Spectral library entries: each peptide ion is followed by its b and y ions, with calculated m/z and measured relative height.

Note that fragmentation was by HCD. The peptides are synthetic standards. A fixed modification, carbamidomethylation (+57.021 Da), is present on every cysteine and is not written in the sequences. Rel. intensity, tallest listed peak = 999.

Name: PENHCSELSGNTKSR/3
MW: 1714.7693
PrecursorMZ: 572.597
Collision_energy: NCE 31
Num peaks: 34
175.119 37 y(1)
227.103 143 b(2)
262.151 90 y(2)
303.172 48 y(5)++
319.621 29 b(5)++
331.683 208 y(6)++
341.146 122 b(3)
363.137 59 b(6)++
375.199 388 y(7)++
390.246 96 y(3)
427.659 650 b(7)++
431.741 166 y(8)++
478.204 111 b(4)
484.201 241 b(8)++
491.294 217 y(4)
527.717 98 b(9)++
539.778 46 y(10)++
556.227 36 b(10)++
605.337 150 y(5)
619.793 169 y(11)++
638.235 53 b(5)
662.358 609 y(6)
688.323 288 y(12)++
725.267 42 b(6)
745.344 282 y(13)++
749.390 999 y(7)
809.866 173 y(14)++
854.310 497 b(7)
862.474 205 y(8)
967.394 104 b(8)
991.517 37 y(9)
1078.549 150 y(10)
1111.447 43 b(10)
1238.579 42 y(11)

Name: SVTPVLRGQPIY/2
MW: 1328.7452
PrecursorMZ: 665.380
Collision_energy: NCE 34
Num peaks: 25
182.081 186 y(1)
187.108 999 b(2)
288.155 321 b(3)
295.165 59 y(2)
367.203 16 y(6)++
385.208 13 b(4)
392.218 276 y(3)
469.775 20 b(9)++
473.279 9 y(8)++
484.277 12 b(5)
518.301 32 b(10)++
520.277 4 y(4)
521.806 56 y(9)++
572.330 17 y(10)++
597.361 4 b(6)
733.399 71 y(6)
753.462 78 b(7)
810.483 26 b(8)
846.483 128 y(7)
938.542 348 b(9)
945.552 100 y(8)
1035.595 4 b(10)
1042.604 933 y(9)
1143.652 208 y(10)
1148.679 21 b(11)

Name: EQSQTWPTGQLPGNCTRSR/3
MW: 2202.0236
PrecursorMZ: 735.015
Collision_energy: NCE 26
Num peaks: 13
175.119 15 y(1)
258.108 54 b(2)
474.227 88 y(8)++
530.769 22 y(9)++
574.247 9 b(5)
623.309 30 y(11)++
673.833 40 y(12)++
722.360 999 y(13)++
760.326 15 b(6)
815.399 308 y(14)++
865.923 269 y(15)++
929.952 63 y(16)++
973.469 263 y(17)++

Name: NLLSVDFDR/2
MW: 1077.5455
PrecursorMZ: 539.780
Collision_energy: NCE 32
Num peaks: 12
175.119 165 y(1)
228.134 417 b(2)
290.146 16 y(2)
341.218 225 b(3)
426.217 5 y(7)++
428.250 17 b(4)
437.214 206 y(3)
552.241 168 y(4)
651.310 184 y(5)
738.342 999 y(6)
851.426 993 y(7)
964.510 15 y(8)

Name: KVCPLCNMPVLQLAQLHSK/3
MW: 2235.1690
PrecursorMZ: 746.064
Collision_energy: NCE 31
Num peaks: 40
147.113 132 y(1)
228.171 70 b(2)
234.145 259 y(2)
299.673 62 b(5)++
306.677 22 y(5)++
342.195 32 y(6)++
371.204 439 y(3)
379.688 59 b(6)++
388.201 403 b(3)
398.737 22 y(7)++
436.710 209 b(7)++
462.767 47 y(8)++
484.288 255 y(4)
502.230 425 b(8)++
519.309 112 y(9)++
550.756 257 b(9)++
598.338 248 b(5)
600.290 128 b(10)++
612.346 259 y(5)
617.369 306 y(11)++
656.832 102 b(11)++
682.890 26 y(12)++
683.383 999 y(6)
720.862 74 b(12)++
758.369 179 b(6)
777.404 51 b(13)++
796.468 816 y(7)
872.412 759 b(7)
924.526 532 y(8)
924.995 65 y(16)++
933.494 20 b(16)++
1003.452 875 b(8)
1005.010 51 y(17)++
1037.610 670 y(9)
1054.544 49 y(18)++
1136.679 182 y(10)
1199.573 465 b(10)
1233.731 583 y(11)
1312.657 121 b(11)
1440.716 33 b(12)

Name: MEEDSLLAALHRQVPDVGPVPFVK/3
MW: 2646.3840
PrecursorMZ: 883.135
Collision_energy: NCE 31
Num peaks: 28
147.113 322 y(1)
197.128 110 y(3)++
246.181 177 y(2)
261.090 469 b(2)
390.133 174 b(3)
490.302 999 y(4)
505.160 94 b(4)
592.192 63 b(5)
686.424 82 y(6)
743.445 193 y(7)
747.872 126 b(13)++
787.944 134 y(14)++
797.406 178 b(14)++
842.513 242 y(8)
844.486 183 y(15)++
880.004 271 y(16)++
903.446 104 b(16)++
915.523 441 y(17)++
952.980 95 b(17)++
972.065 369 y(18)++
981.491 67 b(18)++
1054.593 423 y(10)
1072.123 138 y(20)++
1079.552 236 b(20)++
1129.636 291 y(21)++
1194.158 260 y(22)++
1210.577 102 b(11)
1258.679 133 y(23)++

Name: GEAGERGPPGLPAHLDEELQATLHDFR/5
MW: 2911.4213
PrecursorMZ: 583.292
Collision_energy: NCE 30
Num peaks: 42
175.119 61 y(1)
187.071 999 b(2)
219.111 9 y(3)++
258.108 85 b(3)
287.640 201 y(4)++
322.187 849 y(2)
344.182 101 y(5)++
377.678 44 b(8)++
394.706 108 y(6)++
430.225 107 y(7)++
437.214 173 y(3)
494.254 75 y(8)++
550.796 65 y(9)++
574.273 520 y(4)
575.285 394 y(14)+++
595.302 16 b(13)++
598.964 30 y(15)+++
600.274 32 b(6)
615.317 31 y(10)++
631.315 610 y(16)+++
657.295 125 b(7)
669.009 16 y(17)+++
679.839 52 y(11)++
687.357 304 y(5)
688.017 26 y(18)+++
720.367 167 y(19)+++
720.373 167 b(15)++
737.352 162 y(12)++
788.405 396 y(6)
793.894 207 y(13)++
842.408 17 b(17)++
859.442 346 y(7)
862.424 148 y(14)++
897.942 67 y(15)++
906.929 17 b(18)++
908.422 67 b(10)
946.469 232 y(16)++
987.501 136 y(8)
1021.506 32 b(11)
1031.521 16 y(18)++
1100.585 35 y(9)
1473.697 13 y(12)

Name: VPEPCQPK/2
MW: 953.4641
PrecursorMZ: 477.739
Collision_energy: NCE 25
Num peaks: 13
147.113 5 y(1)
197.128 68 b(2)
244.166 37 y(2)
315.157 21 y(5)++
326.171 65 b(3)
372.224 8 y(3)
379.679 6 y(6)++
428.205 999 y(7)++
532.255 14 y(4)
629.308 302 y(5)
711.313 13 b(6)
758.350 113 y(6)
855.403 93 y(7)

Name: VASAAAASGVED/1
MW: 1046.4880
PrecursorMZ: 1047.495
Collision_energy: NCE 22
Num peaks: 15
263.087 19 y(2)
329.182 10 b(4)
400.219 47 b(5)
471.256 207 b(6)
506.209 69 y(5)
542.293 445 b(7)
577.246 233 y(6)
629.325 205 b(8)
648.284 179 y(7)
686.347 327 b(9)
719.321 93 y(8)
785.415 999 b(10)
790.358 51 y(9)
877.390 67 y(10)
914.458 436 b(11)

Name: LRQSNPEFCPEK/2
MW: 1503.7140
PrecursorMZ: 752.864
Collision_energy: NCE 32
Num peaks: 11
147.113 414 y(1)
270.192 110 b(2)
373.208 999 y(3)
533.239 340 y(4)
599.326 476 b(5)
680.307 162 y(5)
825.421 511 b(7)
906.403 249 y(7)
972.490 395 b(8)
1132.520 598 b(9)
1358.616 200 b(11)

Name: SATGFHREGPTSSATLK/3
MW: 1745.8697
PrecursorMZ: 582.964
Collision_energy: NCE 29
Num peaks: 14
147.113 476 y(1)
159.076 326 b(2)
260.197 108 y(2)
443.712 81 b(8)++
571.273 230 b(11)++
573.809 313 y(11)++
614.789 86 b(12)++
642.339 409 y(12)++
658.305 130 b(13)++
693.823 111 b(14)++
715.873 250 y(13)++
744.384 746 y(14)++
794.908 999 y(15)++
800.889 78 b(16)++

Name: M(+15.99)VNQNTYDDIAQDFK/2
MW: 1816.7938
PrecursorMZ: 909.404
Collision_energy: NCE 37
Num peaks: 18
147.113 280 y(1)
247.111 730 b(2)
294.181 981 y(2)
361.154 437 b(3)
409.208 519 y(3)
489.213 103 b(4)
537.267 365 y(4)
603.255 44 b(5)
608.304 999 y(5)
704.303 35 b(6)
721.388 357 y(6)
836.415 341 y(7)
951.442 411 y(8)
1114.505 260 y(9)
1215.553 205 y(10)
1329.596 124 y(11)
1457.654 26 y(12)
1571.697 26 y(13)